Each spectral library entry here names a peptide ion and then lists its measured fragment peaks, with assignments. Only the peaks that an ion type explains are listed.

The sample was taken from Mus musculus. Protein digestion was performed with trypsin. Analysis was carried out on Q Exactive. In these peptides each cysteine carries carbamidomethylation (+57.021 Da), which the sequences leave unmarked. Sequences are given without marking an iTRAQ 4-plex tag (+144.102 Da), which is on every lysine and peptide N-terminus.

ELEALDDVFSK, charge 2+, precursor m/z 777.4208
120.081 21 imm F
145.108 38 cleaved tag
215.139 5 internal LE-CO
243.134 7 internal LE
246.157 47 a1
274.152 85 b1
291.215 80 y1
314.171 7 internal LEA
330.129 6 internal DDV
344.145 9 internal LDD
359.241 9 a2
360.237 9 y2-H2O
378.247 100 y2
387.236 34 b2
415.183 8 internal ALDD
488.284 18 a3
507.305 6 y3-H2O
516.279 81 b3
525.316 70 y3
587.316 72 b4
606.376 5 y4-H2O
624.384 56 y4
700.401 11 b5
739.412 36 y5
815.428 22 b6
836.422 5 y6-H2O
854.439 34 y6
912.446 7 b7-H2O
930.455 38 b7
967.521 22 y7
1029.525 7 b8
1038.560 26 y8
1149.594 7 y9-H2O
1167.604 15 y9
1280.690 16 y10
Confidence in the match: high, 99%

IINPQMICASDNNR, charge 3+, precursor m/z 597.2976
101.071 9 imm Q
104.053 12 imm M
133.043 11 imm C(cam)
145.108 28 cleaved tag
158.092 8 y1-NH3
175.119 47 y1
226.119 25 internal PQ
230.198 7 a1
258.193 16 b1
272.135 6 y2-NH3
371.277 13 b2
403.205 34 y3
457.324 8 a3
485.321 100 b3
518.231 6 y4
582.373 7 b4
605.264 29 y5
676.300 35 y6
682.441 7 a5
710.432 49 b5
819.309 9 y7-NH3
836.332 60 y7
841.472 13 b6
949.416 20 y8
1080.455 9 y9
Confidence in the match: high, 99%